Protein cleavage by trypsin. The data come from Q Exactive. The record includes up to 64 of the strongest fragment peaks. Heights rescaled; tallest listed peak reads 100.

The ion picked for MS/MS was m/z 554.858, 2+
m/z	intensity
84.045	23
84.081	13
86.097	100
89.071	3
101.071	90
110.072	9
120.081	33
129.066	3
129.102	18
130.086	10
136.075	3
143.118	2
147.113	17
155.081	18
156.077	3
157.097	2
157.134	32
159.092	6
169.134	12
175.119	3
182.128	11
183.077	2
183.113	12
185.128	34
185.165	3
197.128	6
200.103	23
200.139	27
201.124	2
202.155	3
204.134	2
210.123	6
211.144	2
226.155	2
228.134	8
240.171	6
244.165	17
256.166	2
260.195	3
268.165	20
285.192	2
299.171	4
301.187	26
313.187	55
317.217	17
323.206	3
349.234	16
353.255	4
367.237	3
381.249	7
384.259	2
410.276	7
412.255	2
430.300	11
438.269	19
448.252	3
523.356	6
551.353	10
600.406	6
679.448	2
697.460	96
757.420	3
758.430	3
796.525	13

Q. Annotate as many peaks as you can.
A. {"147.11": "y1", "260.20": "y2", "317.22": "y3", "430.30": "y4", "600.41": "y6", "697.46": "y7", "349.23": "y7^2+", "796.53": "y8", "185.13": "b2", "313.19": "b3", "412.26": "b4", "129.10": "y1-H2O", "130.09": "y1-NH3", "157.13": "a2", "285.19": "a3", "384.26": "a4", "155.08": "int. PG", "169.13": "int. VP-CO", "197.13": "int. VP", "200.10": "int. AQ", "200.14": "int. QV-CO", "228.13": "int. QV", "268.17": "int. PGI", "299.17": "int. AQV", "381.25": "int. PGII", "438.27": "int. PGIIG", "551.35": "int. PGIIGI", "84.05": "Imm-Q-NH3", "84.08": "Imm-K-NH3", "86.10": "Imm-L/I", "101.07": "Imm-Q"}

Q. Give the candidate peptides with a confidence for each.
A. LAQVPGIIGIK (0.99)

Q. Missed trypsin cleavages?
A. Count: 0.

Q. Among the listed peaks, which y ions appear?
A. y1, y2, y3, y4, y6, y7 and y8.

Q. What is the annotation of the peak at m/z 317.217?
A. m/z 317.217 is identified as y3, representing the last 3 residues (GIK), charge 1+.

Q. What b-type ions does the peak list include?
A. b2, b3 and b4.